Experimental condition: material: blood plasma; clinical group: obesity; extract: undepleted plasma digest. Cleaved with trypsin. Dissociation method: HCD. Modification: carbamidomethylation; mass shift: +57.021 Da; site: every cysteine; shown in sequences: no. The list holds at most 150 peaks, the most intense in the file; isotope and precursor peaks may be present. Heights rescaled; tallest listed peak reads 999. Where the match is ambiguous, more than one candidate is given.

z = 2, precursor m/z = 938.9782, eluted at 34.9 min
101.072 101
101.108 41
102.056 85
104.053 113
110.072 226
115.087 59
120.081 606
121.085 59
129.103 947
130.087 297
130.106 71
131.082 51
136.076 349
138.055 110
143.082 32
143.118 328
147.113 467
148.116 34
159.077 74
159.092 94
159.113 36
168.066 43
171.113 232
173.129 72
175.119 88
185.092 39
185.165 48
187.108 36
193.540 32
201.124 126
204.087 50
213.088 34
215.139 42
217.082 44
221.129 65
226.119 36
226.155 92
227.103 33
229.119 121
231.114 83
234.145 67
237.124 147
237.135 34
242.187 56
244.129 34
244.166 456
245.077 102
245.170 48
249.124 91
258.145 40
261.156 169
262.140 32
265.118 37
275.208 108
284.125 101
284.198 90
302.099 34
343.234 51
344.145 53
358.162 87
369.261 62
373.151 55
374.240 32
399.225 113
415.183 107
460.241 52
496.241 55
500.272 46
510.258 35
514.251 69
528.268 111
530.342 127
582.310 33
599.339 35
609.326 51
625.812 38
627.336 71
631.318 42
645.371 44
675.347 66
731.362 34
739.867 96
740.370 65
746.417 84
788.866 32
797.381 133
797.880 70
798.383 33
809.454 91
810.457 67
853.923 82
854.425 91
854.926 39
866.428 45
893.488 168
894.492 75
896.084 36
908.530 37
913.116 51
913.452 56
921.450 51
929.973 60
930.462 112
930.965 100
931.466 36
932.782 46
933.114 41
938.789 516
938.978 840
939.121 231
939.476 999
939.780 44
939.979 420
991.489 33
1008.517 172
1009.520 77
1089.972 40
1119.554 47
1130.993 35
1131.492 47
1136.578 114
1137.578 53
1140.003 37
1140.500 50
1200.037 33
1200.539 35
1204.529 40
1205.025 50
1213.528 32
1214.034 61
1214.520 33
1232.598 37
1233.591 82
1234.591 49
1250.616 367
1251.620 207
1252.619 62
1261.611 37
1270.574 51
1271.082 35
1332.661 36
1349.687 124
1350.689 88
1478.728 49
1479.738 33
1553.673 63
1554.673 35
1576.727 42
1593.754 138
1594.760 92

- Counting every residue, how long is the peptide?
  Its length is 16 residues.

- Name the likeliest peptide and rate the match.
  GLIDEVNQDFTN[+0.9840]RINK
How sure: 99%

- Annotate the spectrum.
  147.113 [y1]; 261.156 [y2]; 374.240 [y3]; 530.342 [y4]; 645.371 [y5]; 746.417 [y6]; 893.488 [y7]; 1008.517 [y8]; 1136.578 [y9]; 1250.616 [y10]; 625.812 [y10 2+]; 1349.687 [y11]; 675.347 [y11 2+]; 1478.728 [y12]; 739.867 [y12 2+]; 1593.754 [y13]; 797.381 [y13 2+]; 853.923 [y14 2+]; 171.113 [b2]; 284.198 [b3]; 399.225 [b4]; 528.268 [b5]; 627.336 [b6]; 129.103 [y1-H2O]; 130.087 [y1-NH3]; 244.129 [y2-NH3]; 991.489 [y8-NH3]; 1119.554 [y9-NH3]; 1233.591 [y10-NH3]; 1332.661 [y11-NH3]; 1576.727 [y13-NH3]; 788.866 [y13-NH3 2+]; 510.258 [b5-H2O]; 609.326 [b6-H2O]; 143.118 [a2]; 500.272 [a5]; 599.339 [a6]; 929.973 [precursor-H2O 2+]; 930.462 [precursor-NH3 2+]; 938.978 [precursor 2+]; 201.124 [int. ID-CO]; 217.082 [int. TN[+0.9840]]; 221.129 [int. FT-CO]; 229.119 [int. ID]; 231.114 [int. FT-H2O]; 245.077 [int. DE]; 249.124 [int. FT]; 344.145 [int. DEV]; 358.162 [int. IDE]; 101.072 [immonium Q]; 101.108 [immonium K]; 102.056 [immonium E]; 120.081 [immonium F]; 121.085 [immonium F isotope]; 130.106 [y1-H2O isotope]; 148.116 [y1 isotope]; 740.370 [y12 2+ isotope]; 797.880 [y13 2+ isotope]; 798.383 [y13 2+ 2nd isotope]; 854.425 [y14 2+ isotope]; 854.926 [y14 2+ 2nd isotope]; 894.492 [y7 isotope]; 930.965 [precursor-NH3 2+ isotope]; 931.466 [precursor-NH3 2+ 2nd isotope]; 939.476 [precursor 2+ isotope]; 939.979 [precursor 2+ 2nd isotope]; 1009.520 [y8 isotope]; 1137.578 [y9 isotope]; 1234.591 [y10-NH3 isotope]; 1251.620 [y10 isotope]; 1252.619 [y10 2nd isotope]; 1350.689 [y11 isotope]; 1479.738 [y12 isotope]; 1594.760 [y13 isotope]

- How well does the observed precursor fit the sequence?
  Error in ppm: +4.9 (calculated m/z 938.9736).

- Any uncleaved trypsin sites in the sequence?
  The missed-cleavage count is 1, with no cut after R13.

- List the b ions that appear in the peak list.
  b2, b3, b4, b5 and b6.

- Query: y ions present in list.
  y1, y2, y3, y4, y5, y6, y7, y8, y9, y10, y11, y12, y13 and y14.